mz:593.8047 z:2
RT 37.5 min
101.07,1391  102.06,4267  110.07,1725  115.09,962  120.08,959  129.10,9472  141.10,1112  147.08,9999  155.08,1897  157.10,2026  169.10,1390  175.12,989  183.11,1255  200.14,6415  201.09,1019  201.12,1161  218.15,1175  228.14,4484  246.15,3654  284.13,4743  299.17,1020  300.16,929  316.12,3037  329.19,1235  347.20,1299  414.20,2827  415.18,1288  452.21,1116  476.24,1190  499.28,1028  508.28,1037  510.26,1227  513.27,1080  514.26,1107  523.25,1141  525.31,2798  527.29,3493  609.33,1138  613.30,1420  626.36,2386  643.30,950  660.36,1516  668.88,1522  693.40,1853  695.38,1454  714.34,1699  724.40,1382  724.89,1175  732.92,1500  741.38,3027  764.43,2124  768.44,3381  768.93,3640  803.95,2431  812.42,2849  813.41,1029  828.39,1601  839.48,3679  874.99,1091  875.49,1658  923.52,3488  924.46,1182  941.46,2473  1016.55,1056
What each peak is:
| m/z | ion |
|---|---|
| 147.08 | y2 |
| 246.15 | y3 |
| 228.14 | b2 |
| 299.17 | b3 |
| 414.20 | b4 |
| 527.29 | b5 |
| 626.36 | b6 |
| 741.38 | b7 |
| 812.42 | b8 |
| 941.46 | b9 |
| 510.26 | b5-NH3 |
| 609.33 | b6-NH3 |
| 200.14 | a2 |
| 300.16 | int. IAD |
| 316.12 | int. DAE |
| 415.18 | int. VDAE |
| 102.06 | Imm-E |
Putative peptide: NIADLVDAEVGA
ID confidence: very high, 99%
Not ruled out: -
Elemental formula: C50H83N13O20; Calculated monoisotopic mass: 1185.5877 Da; Precursor error: +6.0 ppm; Protein match: CO dehydrogenase/acetyl-CoA synthase delta subunit (DEACI_1301, A0A8S0Y3A1); Organism: Acididesulfobacillus acetoxydans; Observed mass: 1185.595 Da; Order not fixed by the main ion series: N1-I2, G11-A12
Probably co-isolated: KIPGEPAAAAQELVRLLHEEAK (4+), giving y2 218.15, y3 347.20, y4 476.24, b5 525.31, y5 613.30, b8 764.43

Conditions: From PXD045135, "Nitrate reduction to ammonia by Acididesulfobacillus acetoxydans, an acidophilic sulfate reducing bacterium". Sample source (organism): Acididesulfobacillus acetoxydans. Recorded for this sample: strain: DSM 29876; material: cells; medium: anoxic basal medium with glycerol and yeast extract; time: mid-exponential phase; treatment: sulfate as electron acceptor (20 mM sulfate). Protease used: trypsin. Fragment spectra were generated by HCD and measured on Orbitrap Exploris 480.